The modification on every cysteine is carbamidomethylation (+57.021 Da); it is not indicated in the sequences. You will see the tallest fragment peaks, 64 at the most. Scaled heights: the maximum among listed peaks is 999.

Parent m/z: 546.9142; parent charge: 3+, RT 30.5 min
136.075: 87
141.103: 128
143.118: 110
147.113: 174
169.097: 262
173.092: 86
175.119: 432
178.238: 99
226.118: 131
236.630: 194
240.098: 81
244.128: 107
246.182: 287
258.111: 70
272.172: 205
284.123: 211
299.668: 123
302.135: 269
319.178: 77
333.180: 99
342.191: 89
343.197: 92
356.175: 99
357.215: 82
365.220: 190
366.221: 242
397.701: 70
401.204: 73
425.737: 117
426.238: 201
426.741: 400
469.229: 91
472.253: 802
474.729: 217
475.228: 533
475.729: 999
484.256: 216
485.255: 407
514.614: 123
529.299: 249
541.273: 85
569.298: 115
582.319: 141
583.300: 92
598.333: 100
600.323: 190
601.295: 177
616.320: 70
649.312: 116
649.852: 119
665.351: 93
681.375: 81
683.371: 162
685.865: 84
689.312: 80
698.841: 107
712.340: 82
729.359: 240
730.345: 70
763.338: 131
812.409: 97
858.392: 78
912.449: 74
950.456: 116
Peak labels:
175.119: y1
236.630: y4^2
244.128: b4^2
342.191: b6-H3PO4^2
356.175: y6-H2O^2
469.229: b4-H2O
472.253: y4
582.319: b5-H2O
583.300: b5-NH3
600.323: b5
601.295: y5
683.371: b6-H3PO4
712.340: y6-NH3
729.359: y6
763.338: b6-H2O
812.409: b7-H3PO4
858.392: y7
Possible sequences:
1. WRGSLT[Phospho]EQEPAER: 0.65
2. WRGS[Phospho]LTEQEPAER: 0.35
Organism: Mus musculus | Neutral mass: 1637.721 Da

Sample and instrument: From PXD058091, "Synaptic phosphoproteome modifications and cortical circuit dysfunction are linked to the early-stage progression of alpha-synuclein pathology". Sample origin: Mus musculus. The sample: strain: C57; material: sensorimotor cortex homogenate; treatment: alpha-synuclein preformed fibrils; time: 3 months post-injection; extract: phosphopeptide enrichment (PolyMAC). The sample was digested using trypsin. The peptide ions were fragmented by HCD; the mass spectrometer was Orbitrap Fusion Lumos.